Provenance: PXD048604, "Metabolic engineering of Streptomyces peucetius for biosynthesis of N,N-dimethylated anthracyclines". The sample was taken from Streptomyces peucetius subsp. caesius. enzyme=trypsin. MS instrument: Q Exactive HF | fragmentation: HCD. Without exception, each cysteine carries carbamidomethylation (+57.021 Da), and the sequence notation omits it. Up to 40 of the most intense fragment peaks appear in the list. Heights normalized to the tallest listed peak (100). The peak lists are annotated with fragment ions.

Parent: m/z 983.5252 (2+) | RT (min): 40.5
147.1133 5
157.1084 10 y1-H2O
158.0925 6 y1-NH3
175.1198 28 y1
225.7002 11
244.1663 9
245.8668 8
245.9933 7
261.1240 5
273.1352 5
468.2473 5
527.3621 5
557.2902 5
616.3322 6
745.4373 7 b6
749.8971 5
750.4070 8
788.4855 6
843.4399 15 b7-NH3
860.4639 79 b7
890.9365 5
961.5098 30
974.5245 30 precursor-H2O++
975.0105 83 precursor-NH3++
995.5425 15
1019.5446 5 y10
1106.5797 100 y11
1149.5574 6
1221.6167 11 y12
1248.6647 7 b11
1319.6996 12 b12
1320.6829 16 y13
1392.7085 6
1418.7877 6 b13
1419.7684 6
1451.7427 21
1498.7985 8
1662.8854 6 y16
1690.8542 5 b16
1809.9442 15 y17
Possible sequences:
* RFTQLVDSTTVAVNASTR	confident, 99%
PTMs: none
Precursor mass error: +4.0 ppm
Share of listed intensity explained: 70%
Backbone bonds with an ion: 11 of 17
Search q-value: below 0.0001
Protein match: Gamma-glutamyl phosphate reductase (proA, A0ABY6I536)
Organism: Streptomyces peucetius
Precursor neutral mass: 1965.036 Da